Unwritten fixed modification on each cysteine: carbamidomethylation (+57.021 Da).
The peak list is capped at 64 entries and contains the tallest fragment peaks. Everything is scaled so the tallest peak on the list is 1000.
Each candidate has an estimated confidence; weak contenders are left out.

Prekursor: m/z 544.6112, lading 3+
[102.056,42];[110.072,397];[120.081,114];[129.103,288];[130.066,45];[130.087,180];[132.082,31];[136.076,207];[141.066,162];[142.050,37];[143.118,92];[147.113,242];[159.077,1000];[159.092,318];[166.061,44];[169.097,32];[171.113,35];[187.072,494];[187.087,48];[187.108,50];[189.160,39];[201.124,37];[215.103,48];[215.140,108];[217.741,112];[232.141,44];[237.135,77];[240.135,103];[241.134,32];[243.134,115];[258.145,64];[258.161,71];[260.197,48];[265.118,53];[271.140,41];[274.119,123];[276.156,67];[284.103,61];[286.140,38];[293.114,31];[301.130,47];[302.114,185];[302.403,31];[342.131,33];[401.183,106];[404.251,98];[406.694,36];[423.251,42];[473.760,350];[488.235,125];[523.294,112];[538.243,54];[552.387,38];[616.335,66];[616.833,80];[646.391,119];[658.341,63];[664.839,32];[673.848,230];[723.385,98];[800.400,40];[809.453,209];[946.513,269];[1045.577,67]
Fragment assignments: 147.113 is y1; 260.197 is y2; 404.251 is y4; 646.391 is y5; 809.453 is y6; 946.513 is y7; 473.760 is y7 2+; 1045.577 is y8; 523.294 is y8 2+; 616.335 is y9 2+; 673.848 is y10 2+; 723.385 is y11 2+; 187.072 is b2; 286.140 is b3; 129.103 is y1-H2O; 130.087 is y1-NH3; 664.839 is y10-H2O 2+; 159.077 is a2; 258.145 is a3; 143.118 is int. AV-CO; 171.113 is int. AV; 187.108 is int. VD-CO; 201.124 is int. SL; 215.103 is int. VD; 237.135 is int. VH; 274.119 is int. DW-CO; 301.130 is int. HY; 302.114 is int. DW; 401.183 is int. VDW; 538.243 is int. DWVH; 110.072 is immonium H; 136.076 is immonium Y; 159.092 is immonium W; 616.833 is y9 2+ isotope
Rank 1: DAVDWVHYK(+114.04)GSLK
Probability: 0.99
Lower-ranked matches: none found
Modified residues: a diglycine remnant of ubiquitin on K9 | Formula: C74H110N20O22 | Calculated monoisotopic mass: 1630.8104 Da | Mass error: +0.9 ppm | Cleavages seen: 10 of 12 | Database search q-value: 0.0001 | Protein match: Cytosolic purine 5'-nucleotidase (NT5C2, P49902) | Taxon: Homo sapiens | Neutral mass: 1630.812 Da

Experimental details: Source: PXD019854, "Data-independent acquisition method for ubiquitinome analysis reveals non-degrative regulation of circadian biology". Species: Homo sapiens. Experimental condition: strain: U2OS; material: cells; treatment: MG132 (proteasome inhibitor); dose: 10 µM; time: 4 h; medium: DMEM with 10% fetal bovine serum; extract: diGly (K-ε-GG) antibody enrichment; fraction: pool P2. The protease here was trypsin. The mass spectrometer used was Q Exactive, with HCD as the fragmentation method.